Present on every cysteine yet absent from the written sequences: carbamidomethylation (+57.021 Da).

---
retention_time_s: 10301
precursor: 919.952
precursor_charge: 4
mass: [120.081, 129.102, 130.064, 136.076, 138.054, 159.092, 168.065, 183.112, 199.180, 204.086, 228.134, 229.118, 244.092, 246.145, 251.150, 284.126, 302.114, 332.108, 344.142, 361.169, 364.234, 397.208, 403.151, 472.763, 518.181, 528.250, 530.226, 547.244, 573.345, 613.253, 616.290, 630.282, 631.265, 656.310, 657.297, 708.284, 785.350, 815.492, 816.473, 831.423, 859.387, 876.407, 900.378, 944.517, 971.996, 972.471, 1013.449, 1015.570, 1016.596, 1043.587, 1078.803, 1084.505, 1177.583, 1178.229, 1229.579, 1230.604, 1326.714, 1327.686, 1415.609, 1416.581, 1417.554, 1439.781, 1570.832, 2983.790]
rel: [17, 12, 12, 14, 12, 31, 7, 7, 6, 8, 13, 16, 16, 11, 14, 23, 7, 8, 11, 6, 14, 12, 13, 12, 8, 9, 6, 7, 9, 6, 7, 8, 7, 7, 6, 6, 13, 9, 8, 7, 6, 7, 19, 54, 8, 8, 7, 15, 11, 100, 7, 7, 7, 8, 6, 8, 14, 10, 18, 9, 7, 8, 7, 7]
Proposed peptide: IGRFVIEEVPGELMQEDLATDDVMLLDTWDQV [0.90]
Mods: none; Calculated mass: 3675.7688 Da; Explained intensity: 59%; Bond coverage: 13 of 31; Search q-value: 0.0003; Measured neutral mass: 3675.779 Da; Residues whose order the peaks leave open: I1-V5, I6-E7, P10-E12, Q15-D17, L18-D22, V23-L25, L26-T28, Q31-V32
Explained peaks: [(246.145, "y2+"), (361.169, "y3+"), (547.244, "y4+"), (876.407, "y7+"), (573.345, "b5+"), (815.492, "b7+"), (944.517, "b8+"), (472.763, "b8++"), (1043.587, "b9+"), (1326.714, "b12+"), (1439.781, "b13+"), (1570.832, "b14+"), (971.996, "b17++"), (1229.579, "b22++"), (228.134, "y2-H2O+"), (229.118, "y2-NH3+"), (344.142, "y3-NH3+"), (530.226, "y4-NH3+"), (630.282, "y5-H2O+"), (631.265, "y5-NH3+"), (859.387, "y7-NH3+"), (972.471, "y8-NH3+"), (244.092, "int DQ"), (284.126, "int PGE"), (302.114, "int WD"), (332.108, "int TDD"), (397.208, "int PGEL"), (528.250, "int PGELM"), (656.310, "int PGELMQ"), (120.081, "immonium F"), (159.092, "immonium W")]

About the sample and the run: Taxon: Homo sapiens. Sample conditions: material: L-PRF conditioned medium; extract: conditioned medium, 3 kDa ultrafiltration. Digestion was done with trypsin. Precursors were fragmented using HCD; instrument: LTQ Orbitrap Elite.